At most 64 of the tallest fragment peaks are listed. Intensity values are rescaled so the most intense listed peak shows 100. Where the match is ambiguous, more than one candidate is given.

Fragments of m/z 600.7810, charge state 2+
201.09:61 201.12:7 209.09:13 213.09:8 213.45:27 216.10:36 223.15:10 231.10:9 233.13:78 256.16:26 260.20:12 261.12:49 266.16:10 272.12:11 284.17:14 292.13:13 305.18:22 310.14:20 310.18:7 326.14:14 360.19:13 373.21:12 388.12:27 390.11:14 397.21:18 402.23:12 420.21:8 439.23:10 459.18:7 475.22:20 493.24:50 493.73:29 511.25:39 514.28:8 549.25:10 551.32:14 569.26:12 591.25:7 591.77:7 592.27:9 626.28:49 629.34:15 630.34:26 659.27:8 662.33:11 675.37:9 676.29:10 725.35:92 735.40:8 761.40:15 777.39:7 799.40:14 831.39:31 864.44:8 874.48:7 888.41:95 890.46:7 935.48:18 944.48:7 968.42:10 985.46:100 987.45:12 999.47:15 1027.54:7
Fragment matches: 310.18 y2 +YK, 397.21 y3 +S, 511.25 y4 +N, 626.28 y5 +D, 725.35 y6 +V, 888.41 y7 +Y, 985.46 y8 +P, 493.24 y8++, 216.10 b2 +NT, 968.42 y8-NH3, 459.18 b4-NH3, 591.77 precursor-H2O++, 592.27 precursor-NH3++, 475.22 int. PYVD
Leading candidate: NTPYVDNSYK 0.99
Modified residues: none; Elemental formula: C53H77N13O19; Intensity explained: 40%; Protein match: Serine beta-lactamase-like protein LACTB, mitochondrial (Lactb, D3ZFJ6); Protein's organism: Rattus norvegicus; Neutral mass: 1199.547 Da; Specificity: one end was not made by the enzyme; Residues the ladder does not order: N1-T2, Y9-K10

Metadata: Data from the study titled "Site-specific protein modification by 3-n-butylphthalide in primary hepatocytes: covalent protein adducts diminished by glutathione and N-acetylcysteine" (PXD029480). Species of origin: Rattus norvegicus. Proteins were subjected to digestion with trypsin. What were the spectra measured on? Q Exactive HF-X.